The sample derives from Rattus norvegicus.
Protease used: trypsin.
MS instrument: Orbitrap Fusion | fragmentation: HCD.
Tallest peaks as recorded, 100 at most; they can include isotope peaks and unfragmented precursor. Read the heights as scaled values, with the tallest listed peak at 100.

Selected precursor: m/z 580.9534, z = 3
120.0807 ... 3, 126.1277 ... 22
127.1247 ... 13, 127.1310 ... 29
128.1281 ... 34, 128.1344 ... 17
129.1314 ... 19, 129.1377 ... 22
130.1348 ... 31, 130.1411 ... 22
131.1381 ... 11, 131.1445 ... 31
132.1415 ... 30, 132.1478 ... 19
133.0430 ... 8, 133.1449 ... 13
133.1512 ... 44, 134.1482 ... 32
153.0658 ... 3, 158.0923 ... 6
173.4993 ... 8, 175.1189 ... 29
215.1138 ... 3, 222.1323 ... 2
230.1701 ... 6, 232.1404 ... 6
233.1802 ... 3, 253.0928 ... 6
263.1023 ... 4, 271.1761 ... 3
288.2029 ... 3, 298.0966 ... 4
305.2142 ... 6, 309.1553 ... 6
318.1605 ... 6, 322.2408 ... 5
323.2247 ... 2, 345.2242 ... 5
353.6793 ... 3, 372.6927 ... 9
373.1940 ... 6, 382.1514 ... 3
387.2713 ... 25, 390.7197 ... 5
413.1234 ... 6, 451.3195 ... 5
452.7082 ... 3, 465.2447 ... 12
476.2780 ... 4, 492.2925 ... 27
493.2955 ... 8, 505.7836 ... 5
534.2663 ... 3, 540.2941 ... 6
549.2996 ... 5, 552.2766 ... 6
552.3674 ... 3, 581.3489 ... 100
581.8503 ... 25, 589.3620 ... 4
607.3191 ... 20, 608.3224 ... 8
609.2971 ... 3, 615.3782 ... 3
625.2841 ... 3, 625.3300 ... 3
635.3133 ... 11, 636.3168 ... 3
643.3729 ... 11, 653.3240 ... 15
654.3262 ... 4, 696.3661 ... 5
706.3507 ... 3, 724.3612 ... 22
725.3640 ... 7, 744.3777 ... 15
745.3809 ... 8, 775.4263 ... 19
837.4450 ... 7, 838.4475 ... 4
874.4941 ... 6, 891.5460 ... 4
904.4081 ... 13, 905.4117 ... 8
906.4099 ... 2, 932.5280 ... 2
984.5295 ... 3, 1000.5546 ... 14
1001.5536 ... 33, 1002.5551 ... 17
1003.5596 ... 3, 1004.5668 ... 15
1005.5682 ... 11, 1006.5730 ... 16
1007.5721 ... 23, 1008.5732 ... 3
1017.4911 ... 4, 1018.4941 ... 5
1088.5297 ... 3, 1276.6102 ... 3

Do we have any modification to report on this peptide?
Modified: yes (a TMTpro tag on the N-terminus, carbamidomethylation on C1 and carbamidomethylation on C6).

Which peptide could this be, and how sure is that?
(+304.21)-C(+57.02)STALC(+57.02)HDFLGR 99%

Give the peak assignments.
120.0807	imm(F)
126.1277	tag reporter
127.1247	tag reporter
127.1310	tag reporter
128.1281	tag reporter
128.1344	tag reporter
129.1314	tag reporter
129.1377	tag reporter
130.1348	tag reporter
130.1411	tag reporter
131.1381	tag reporter
131.1445	tag reporter
132.1415	tag reporter
132.1478	tag reporter
133.0430	imm(C(cam))
133.1449	tag reporter
133.1512	tag reporter
134.1482	tag reporter
158.0923	y1-NH3
175.1189	y1
215.1138	y2-NH3
232.1404	y2
253.0928	internal HD
263.1023	internal DF
298.0966	internal C(+57.02)H
305.2142	whole tag
345.2242	y3
372.6927	y6++
373.1940	y6++ isotope
413.1234	internal C(+57.02)HD
452.7082	y7++
465.2447	b1
492.2925	y4
493.2955	y4 isotope
534.2663	b2-H2O
552.2766	b2
607.3191	y5
608.3224	y5 isotope
625.2841	b8++
625.3300	a3
635.3133	b3-H2O
636.3168	b3-H2O isotope
653.3240	b3
654.3262	b3 isotope
696.3661	a4
706.3507	b4-H2O
724.3612	b4
725.3640	b4 isotope
744.3777	y6
745.3809	y6 isotope
837.4450	b5
838.4475	b5 isotope
904.4081	y7
905.4117	y7 isotope
906.4099	y7 2nd isotope
1017.4911	y8
1018.4941	y8 isotope
1088.5297	y9
1276.6102	y11

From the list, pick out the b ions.
b1, b2, b3, b4, b5 and b8.

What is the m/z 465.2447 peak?
m/z 465.2447 is assigned as b1, that is, the first residue (C), charge 1+.